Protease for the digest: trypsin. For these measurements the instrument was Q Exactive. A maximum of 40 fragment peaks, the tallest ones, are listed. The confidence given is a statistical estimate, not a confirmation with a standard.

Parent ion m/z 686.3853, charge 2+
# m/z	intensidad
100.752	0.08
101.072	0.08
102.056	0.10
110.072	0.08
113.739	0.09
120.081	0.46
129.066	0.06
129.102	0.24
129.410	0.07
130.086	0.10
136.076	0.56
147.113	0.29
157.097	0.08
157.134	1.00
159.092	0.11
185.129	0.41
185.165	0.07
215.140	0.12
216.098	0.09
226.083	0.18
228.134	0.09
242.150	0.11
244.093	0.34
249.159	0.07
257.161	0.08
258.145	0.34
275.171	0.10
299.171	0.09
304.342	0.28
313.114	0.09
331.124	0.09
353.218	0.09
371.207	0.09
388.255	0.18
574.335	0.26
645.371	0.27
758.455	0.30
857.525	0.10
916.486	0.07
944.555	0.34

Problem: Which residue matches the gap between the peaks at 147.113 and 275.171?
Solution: That is a gap of 128.058, so it matches glutamine (Q) (residue mass 128.059).

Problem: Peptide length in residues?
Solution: It contains 12 residues.

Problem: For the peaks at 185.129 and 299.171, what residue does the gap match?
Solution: The gap is 114.042, which matches asparagine (N), residue mass 114.043.

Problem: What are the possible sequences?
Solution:
- ALNESVLAWIQK, firm

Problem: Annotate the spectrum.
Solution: 101.072: Q immonium | 102.056: E immonium | 129.102: y1-H2O | 130.086: y1-NH3 | 147.113: y1 | 157.134: a2 | 159.092: W immonium | 185.129: b2 | 216.098: internal-NE-CO | 226.083: internal-NE-H2O | 228.134: internal-LN | 242.150: internal-IQ | 244.093: internal-NE | 257.161: y2-H2O | 258.145: y2-NH3 | 275.171: y2 | 299.171: b3 | 313.114: internal-NES-H2O | 331.124: internal-NES | 371.207: internal-LAW | 388.255: y3 | 574.335: y4 | 645.371: y5 | 758.455: y6 | 857.525: y7 | 944.555: y8

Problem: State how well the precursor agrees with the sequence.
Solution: Against the calculated m/z of 686.3852, the error is +0.2 ppm.

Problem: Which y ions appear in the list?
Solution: y1, y2, y3, y4, y5, y6, y7 and y8.

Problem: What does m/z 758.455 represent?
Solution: The peak at m/z 758.455 is y6: the last 6 residues (LAWIQK), charge 1+.

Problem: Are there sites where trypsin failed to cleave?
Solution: Zero.